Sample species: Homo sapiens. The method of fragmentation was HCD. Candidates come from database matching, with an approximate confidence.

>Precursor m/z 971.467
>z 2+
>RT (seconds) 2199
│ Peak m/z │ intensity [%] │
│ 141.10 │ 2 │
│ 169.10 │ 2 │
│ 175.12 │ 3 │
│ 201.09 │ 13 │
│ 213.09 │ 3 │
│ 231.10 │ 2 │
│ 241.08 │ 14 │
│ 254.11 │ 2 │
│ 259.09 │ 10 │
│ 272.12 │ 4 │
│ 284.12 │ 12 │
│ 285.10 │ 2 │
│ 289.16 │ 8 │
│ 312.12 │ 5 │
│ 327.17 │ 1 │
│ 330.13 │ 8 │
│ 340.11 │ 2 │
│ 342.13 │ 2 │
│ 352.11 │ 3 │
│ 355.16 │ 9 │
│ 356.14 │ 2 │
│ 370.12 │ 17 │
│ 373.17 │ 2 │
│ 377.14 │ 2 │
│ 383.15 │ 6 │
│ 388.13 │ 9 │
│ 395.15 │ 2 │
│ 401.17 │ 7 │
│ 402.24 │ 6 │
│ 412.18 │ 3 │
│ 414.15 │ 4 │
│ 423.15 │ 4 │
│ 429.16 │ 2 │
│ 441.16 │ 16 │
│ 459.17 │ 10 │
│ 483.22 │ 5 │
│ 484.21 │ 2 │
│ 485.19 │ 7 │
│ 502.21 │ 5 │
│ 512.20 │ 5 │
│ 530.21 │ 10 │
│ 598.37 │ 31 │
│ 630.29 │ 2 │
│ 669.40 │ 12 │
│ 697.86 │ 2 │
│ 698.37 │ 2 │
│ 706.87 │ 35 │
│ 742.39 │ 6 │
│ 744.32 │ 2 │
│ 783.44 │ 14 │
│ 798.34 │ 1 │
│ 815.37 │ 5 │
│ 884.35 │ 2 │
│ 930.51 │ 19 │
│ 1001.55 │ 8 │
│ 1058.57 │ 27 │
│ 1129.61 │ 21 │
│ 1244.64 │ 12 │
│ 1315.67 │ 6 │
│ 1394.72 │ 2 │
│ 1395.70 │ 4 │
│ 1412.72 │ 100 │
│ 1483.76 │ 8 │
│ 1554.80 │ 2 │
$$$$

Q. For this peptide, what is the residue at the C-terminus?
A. The residue is arginine (R).

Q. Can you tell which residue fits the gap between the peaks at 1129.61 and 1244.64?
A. With a residue mass of 115.03, aspartate (D) matches the gap of 115.03.

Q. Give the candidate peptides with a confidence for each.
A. EEEAAPADAGAFNAPVINR
Probability correct: 99%

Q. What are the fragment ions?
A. y1 +R = 175.12; y2 +N = 289.16; y3 +I = 402.24; y5 +PV = 598.37; y6 +A = 669.40; y7 +N = 783.44; y8 +F = 930.51; y9 +A = 1001.55; y10 +G = 1058.57; y11 +A = 1129.61; y12 +D = 1244.64; y13 +A = 1315.67; y14 +P = 1412.72; y14++ = 706.87; y15 +A = 1483.76; y15++ = 742.39; y16 +A = 1554.80; b2 +EE = 259.09; b3 +E = 388.13; b4 +A = 459.17; b5 +A = 530.21; b9 = 884.35; y14-H2O = 1394.72; y14-NH3 = 1395.70; y14-H2O++ = 697.86; b2-H2O = 241.08; b3-H2O = 370.12; b4-H2O = 441.16; b5-H2O = 512.20; a2 = 231.10; a5 = 502.21; int(AP-CO) = 141.10; int(AP) = 169.10; int(EA) = 201.09; int(EAA-H2O) = 254.11; int(EAA) = 272.12; int(PAD) = 284.12; int(EEA-H2O) = 312.12; int(EEA) = 330.13; int(APAD) = 355.16; int(EEAA) = 401.17; int(PADAG) = 412.18; int(PADAGA) = 483.22; y14-H2O++ iso1 = 698.37